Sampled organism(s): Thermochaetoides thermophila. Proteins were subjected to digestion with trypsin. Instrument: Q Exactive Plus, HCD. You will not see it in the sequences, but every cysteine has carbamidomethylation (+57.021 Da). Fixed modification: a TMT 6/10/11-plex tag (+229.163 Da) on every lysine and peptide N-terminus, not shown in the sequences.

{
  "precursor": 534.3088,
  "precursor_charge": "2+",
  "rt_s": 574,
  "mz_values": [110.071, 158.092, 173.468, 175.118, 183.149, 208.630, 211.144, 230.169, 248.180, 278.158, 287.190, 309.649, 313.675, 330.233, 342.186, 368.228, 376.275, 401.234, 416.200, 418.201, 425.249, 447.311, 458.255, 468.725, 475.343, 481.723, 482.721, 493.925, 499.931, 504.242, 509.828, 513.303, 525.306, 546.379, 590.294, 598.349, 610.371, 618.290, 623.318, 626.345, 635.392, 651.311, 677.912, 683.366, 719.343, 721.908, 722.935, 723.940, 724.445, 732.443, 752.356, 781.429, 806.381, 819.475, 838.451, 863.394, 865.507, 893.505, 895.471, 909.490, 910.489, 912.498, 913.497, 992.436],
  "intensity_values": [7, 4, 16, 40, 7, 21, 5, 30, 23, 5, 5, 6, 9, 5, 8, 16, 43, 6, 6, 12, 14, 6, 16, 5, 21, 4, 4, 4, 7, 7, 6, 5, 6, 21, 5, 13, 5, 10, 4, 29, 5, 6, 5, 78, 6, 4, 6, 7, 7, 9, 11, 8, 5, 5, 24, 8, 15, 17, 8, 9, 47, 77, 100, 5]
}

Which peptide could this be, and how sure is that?
GGGGPAGPIR, probability 99%

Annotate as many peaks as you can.
158.092 (y1-NH3) | 175.118 (y1) | 230.169 (cleaved tag) | 287.190 (b1) | 368.228 (y3-NH3) | 401.234 (b3) | 425.249 (y4-NH3) | 458.255 (b4) | 525.306 (prec-H2O^2) | 598.349 (a6) | 610.371 (y6) | 626.345 (b6) | 683.366 (b7) | 781.429 (y9) | 865.507 (a9) | 893.505 (b9)

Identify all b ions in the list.
b1, b3, b4, b6, b7 and b9.